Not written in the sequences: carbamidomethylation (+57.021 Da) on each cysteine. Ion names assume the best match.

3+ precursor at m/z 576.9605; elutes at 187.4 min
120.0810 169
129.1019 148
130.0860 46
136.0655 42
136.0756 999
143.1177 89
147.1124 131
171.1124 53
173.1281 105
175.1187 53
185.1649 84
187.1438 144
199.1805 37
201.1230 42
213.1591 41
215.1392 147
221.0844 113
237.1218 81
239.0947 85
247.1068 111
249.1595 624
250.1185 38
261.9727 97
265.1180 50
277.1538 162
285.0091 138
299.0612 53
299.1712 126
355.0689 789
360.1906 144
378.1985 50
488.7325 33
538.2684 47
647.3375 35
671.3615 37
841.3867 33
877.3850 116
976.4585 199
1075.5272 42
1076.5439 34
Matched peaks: 147.1124 [y1 +K], 647.3375 [y6], 877.3850 [y8 +DD], 976.4585 [y9 +V], 488.7325 [y9(2+)], 1075.5272 [y10 +V], 538.2684 [y10(2+)], 277.1538 [b2 +YL], 129.1019 [y1-18], 130.0860 [y1-17], 249.1595 [a2], 185.1649 [int. LV-28], 187.1438 [int. TL-28], 213.1591 [int. LV], 215.1392 [int. TL], 237.1218 [int. YT-28], 247.1068 [int. YT-18], 265.1180 [int. YT], 136.0756 [immonium Y]
Plausible peptides:
- YLYTLVVDDGEKADK - 0.90
PTMs: none | Molecular formula: C78H121N17O27 | Error: -1.2 ppm | Matched intensity: 58% | Backbone bonds with an ion: 6 of 14 | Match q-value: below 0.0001 | Measured neutral mass: 1727.860 Da | Residues the ladder does not order: Y1-L2, Y3-L5, G10-D14

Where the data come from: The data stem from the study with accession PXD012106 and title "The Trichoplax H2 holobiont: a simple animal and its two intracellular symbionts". The biological source of the sample is Trichoplax sp. H2. Proteins were cut into peptides with trypsin. Fragmentation was carried out by HCD, with Q Exactive as the instrument.